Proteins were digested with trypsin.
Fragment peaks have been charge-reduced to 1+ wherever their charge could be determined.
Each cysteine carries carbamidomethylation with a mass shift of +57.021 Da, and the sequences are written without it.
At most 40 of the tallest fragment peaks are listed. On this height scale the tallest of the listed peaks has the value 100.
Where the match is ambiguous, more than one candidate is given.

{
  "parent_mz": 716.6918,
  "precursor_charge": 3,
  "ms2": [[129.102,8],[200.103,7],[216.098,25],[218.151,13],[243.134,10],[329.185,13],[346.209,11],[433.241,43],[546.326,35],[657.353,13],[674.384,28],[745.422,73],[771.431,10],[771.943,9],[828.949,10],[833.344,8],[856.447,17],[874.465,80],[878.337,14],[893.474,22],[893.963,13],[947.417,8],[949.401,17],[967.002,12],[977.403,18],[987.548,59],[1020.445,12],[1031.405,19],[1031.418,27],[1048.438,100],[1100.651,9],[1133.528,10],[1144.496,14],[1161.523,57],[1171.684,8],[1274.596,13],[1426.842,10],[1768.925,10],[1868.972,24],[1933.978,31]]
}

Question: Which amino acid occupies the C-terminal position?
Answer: The residue is lysine (K).

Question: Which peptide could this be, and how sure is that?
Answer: TNM[Oxidation]EDDRVAILEAQLSQAK - secure, 99%

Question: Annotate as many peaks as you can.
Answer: y1-H2O = 129.102; int AQ = 200.103; b2 = 216.098; y2 = 218.151; int LE = 243.134; y3-NH3 = 329.185; y3 = 346.209; y4 = 433.241; y5 = 546.326; y6-NH3 = 657.353; y6 = 674.384; y7 = 745.422; y14^2 = 771.431; y15^2 = 828.949; y8-H2O = 856.447; y8 = 874.465; b7 = 878.337; y16^2 = 893.474; a8 = 949.401; b8 = 977.403; y9 = 987.548; a9 = 1020.445; b9-NH3 = 1031.405; b9 = 1048.438; a10 = 1133.528; b10-NH3 = 1144.496; b10 = 1161.523; b11 = 1274.596; y13 = 1426.842; y16-NH3 = 1768.925; y17-CH4SO = 1868.972

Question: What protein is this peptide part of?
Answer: Tropomyosin-1, isoforms 33/34 isoform X5 (LOC118273938, A0A9R0ENM7, Spodoptera frugiperda), residues 259 to 277; number of other genes with the same peptide: 1.